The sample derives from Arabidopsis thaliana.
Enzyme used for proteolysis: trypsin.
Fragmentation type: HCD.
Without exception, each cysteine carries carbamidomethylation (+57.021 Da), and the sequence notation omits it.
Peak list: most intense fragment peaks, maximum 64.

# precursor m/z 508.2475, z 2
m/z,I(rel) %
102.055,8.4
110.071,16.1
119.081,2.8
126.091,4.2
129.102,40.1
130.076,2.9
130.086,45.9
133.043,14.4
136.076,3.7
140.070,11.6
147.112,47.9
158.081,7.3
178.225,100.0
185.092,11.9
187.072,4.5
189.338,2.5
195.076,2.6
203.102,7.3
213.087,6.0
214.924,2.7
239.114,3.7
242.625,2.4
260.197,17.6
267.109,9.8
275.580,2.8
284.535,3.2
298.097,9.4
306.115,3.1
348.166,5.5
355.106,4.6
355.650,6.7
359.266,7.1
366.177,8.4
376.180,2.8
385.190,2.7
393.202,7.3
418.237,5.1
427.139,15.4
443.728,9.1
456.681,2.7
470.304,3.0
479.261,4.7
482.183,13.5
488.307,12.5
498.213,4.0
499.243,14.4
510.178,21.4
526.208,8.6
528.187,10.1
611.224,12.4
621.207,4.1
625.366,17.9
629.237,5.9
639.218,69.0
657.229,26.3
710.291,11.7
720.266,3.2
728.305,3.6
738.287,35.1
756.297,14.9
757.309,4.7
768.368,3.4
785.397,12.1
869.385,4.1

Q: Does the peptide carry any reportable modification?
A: Yes, this peptide carries oxidation on M3.

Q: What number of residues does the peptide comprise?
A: Residues: 8.

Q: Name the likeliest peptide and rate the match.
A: NHM[Oxidation]EEVIK
Conf.: 90%
Runners-up: none in contention

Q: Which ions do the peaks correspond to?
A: b5-H2O = 639.218 | y1 = 147.112 | y1-NH3 = 130.086 | y1-H2O = 129.102 | b6-H2O = 738.287 | b5 = 657.229 | b4-H2O = 510.178 | y2 = 260.197 | imm(H) = 110.071 | b6 = 756.297 | parent-H2O²⁺ = 499.243 | y4 = 488.307 | b4 = 528.187 | imm(E) = 102.055 | y3 = 359.266 | a5 = 629.237 | b7 = 869.385 | a6 = 728.305